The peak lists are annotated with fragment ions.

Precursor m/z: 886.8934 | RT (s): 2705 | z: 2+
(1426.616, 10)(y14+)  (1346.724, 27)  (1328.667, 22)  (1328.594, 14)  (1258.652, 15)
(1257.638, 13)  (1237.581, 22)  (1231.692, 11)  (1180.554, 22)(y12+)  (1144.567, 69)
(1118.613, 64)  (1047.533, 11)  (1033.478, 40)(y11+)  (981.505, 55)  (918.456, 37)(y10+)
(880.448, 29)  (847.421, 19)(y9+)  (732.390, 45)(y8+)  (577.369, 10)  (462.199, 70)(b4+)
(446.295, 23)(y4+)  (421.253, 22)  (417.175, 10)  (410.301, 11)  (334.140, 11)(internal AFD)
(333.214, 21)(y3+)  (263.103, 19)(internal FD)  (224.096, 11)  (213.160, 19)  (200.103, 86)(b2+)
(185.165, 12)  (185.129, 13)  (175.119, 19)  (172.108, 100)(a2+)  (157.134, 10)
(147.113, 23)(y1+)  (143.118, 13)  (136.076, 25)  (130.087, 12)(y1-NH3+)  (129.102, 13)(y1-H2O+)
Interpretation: [Carbamidomethyl]-AAFDMFDADGGGDISVK
Confidence: 70%

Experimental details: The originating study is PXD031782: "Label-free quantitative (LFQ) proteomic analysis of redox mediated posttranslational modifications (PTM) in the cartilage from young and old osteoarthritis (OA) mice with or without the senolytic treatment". Organism of origin: Mus musculus. Sample conditions: strain: C57BL/6; material: knee joint cartilage; health: osteoarthritis (anterior cruciate ligament transection). For digestion, trypsin was used. The measurements were made on Q Exactive HF.